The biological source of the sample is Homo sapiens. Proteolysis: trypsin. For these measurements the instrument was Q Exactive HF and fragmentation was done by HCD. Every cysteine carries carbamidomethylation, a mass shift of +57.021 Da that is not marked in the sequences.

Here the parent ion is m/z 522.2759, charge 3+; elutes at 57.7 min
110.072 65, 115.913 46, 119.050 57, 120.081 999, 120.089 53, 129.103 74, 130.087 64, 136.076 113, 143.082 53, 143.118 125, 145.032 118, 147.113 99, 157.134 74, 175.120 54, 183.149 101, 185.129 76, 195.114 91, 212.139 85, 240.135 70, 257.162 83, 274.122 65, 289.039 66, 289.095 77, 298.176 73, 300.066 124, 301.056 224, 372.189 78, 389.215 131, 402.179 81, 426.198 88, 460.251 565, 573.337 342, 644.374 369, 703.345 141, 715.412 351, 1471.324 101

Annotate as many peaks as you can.
147.113 (y1), 389.215 (y3), 195.114 (y3^2), 460.251 (y4), 573.337 (y5), 644.374 (y6), 715.412 (y7), 703.345 (b6), 129.103 (y1-H2O), 130.087 (y1-NH3), 257.162 (y2-H2O), 372.189 (y3-NH3), 298.176 (b3-H2O), 143.082 (AA internal), 157.134 (AL-CO internal), 185.129 (AL internal), 274.122 (IC internal), 289.095 (CQ internal), 402.179 (ICQ internal), 120.081 (immonium F)

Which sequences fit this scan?
  TTICQVFAALANQK [very high, 99%]

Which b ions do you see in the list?
b6.

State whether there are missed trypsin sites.
No missed cleavages.